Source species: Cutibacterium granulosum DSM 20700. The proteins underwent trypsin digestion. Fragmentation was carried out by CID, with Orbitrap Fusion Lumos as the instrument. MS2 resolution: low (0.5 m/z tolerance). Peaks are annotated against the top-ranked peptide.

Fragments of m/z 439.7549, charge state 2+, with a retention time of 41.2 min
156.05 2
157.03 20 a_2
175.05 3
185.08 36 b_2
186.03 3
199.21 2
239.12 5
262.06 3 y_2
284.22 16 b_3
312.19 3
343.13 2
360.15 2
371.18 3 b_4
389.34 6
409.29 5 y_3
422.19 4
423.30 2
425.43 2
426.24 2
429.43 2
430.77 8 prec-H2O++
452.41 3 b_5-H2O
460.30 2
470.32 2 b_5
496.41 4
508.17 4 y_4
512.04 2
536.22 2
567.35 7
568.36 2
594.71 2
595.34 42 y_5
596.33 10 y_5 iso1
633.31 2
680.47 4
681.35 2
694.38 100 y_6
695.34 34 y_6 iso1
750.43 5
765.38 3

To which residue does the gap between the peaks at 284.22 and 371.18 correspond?
The gap equals 86.96 and corresponds to serine (S), which has a residue mass of 87.03.

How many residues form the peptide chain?
It has 8 residues.

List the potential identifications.
1) ALVSVFDK (confidence 99%)

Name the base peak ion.
The signal at m/z 694.38 corresponds to y_6, namely the last 6 residues (VSVFDK), charge 1+.

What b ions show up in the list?
b2, b3, b4 and b5.

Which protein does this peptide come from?
Bifunctional purine biosynthesis protein PurH (purH, U1F9S8), residues 9 to 16.

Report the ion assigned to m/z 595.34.
m/z 595.34 is labelled y_5, which refers to the last 5 residues (SVFDK), charge 1+.